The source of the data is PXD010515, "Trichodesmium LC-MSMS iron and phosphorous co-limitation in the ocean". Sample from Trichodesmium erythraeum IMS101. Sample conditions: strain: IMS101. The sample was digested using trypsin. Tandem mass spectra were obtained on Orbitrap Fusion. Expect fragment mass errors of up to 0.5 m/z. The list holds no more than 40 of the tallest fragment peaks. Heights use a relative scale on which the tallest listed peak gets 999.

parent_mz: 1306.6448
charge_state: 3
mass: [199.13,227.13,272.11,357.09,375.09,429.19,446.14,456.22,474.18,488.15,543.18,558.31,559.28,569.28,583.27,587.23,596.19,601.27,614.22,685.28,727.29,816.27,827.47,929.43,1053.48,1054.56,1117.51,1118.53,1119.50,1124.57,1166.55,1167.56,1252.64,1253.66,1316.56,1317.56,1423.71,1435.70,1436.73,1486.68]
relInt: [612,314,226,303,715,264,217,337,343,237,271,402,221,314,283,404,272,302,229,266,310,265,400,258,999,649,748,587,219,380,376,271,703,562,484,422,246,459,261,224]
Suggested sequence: LISDGDVSAAISC(cam)AFAGTNIHALM(ox)GIGAAPEGVISAAAM(ox)R
Chance of being right: 0.60
Precursor neutral mass: 3916.913 Da
Annotation: 199.13 -> a2 | 227.13 -> b2 | 375.09 -> y3-18 | 429.19 -> b4 | 446.14 -> y4-18 or y9^2 | 583.27 -> b6-18 | 601.27 -> b6 | 816.27 -> y8-18 | 929.43 -> b10 | 1117.51 -> y11 | 1118.53 -> y11+i | 1316.56 -> y14 | 1317.56 -> y14+i | 1486.68 -> y16